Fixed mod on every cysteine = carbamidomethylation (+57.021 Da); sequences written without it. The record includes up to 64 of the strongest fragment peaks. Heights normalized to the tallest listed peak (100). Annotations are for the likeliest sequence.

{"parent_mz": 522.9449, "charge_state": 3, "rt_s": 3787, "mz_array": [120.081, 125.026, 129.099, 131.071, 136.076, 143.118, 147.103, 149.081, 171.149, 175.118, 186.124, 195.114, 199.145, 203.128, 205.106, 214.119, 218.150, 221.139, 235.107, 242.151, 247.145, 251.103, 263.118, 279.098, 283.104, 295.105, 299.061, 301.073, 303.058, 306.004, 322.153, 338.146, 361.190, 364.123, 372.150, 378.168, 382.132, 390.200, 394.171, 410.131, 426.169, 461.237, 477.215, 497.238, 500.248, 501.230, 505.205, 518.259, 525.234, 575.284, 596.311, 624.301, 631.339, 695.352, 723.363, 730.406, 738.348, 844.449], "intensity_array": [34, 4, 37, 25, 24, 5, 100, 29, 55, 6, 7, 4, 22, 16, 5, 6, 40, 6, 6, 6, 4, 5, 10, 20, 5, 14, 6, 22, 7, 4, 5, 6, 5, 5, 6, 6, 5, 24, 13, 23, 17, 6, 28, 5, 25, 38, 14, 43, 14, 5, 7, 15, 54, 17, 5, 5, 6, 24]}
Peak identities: a2 at 171.149, y6 at 631.339, y5 at 518.259, y2 at 218.150, y5-NH3 at 501.230, imm F at 120.081, y5-H2O at 500.248, y4 at 390.200, y8 at 844.449, imm Y at 136.076, b2 at 199.145, internal YD at 279.098, b5 at 624.301, internal VYDF at 525.234, internal VN-CO at 186.124, a5 at 596.311, internal QGDA at 372.150, internal IQ at 242.151, internal VN at 214.119, internal YD-CO at 251.103, b6 at 723.363, y7 at 730.406, internal FV at 247.145
Top candidate: VVYDFVNVIQGDAK
Posterior probability: 99%
PTMs: none | Error: +2.5 ppm | Intensity explained: 51% | Bonds covered: 8 of 13 | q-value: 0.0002 | From protein: Septum site-determining protein MinD (minD, Q577D4) | Location: 56-69 | Measured neutral mass: 1565.813 Da | Order not shown by the fragments: Y3-F5, G11-D12, A13-K14

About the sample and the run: Sample from Brucella abortus. Sample details: strain: 104-M; material: cells. The sample was digested using trypsin. The instrument was Q Exactive.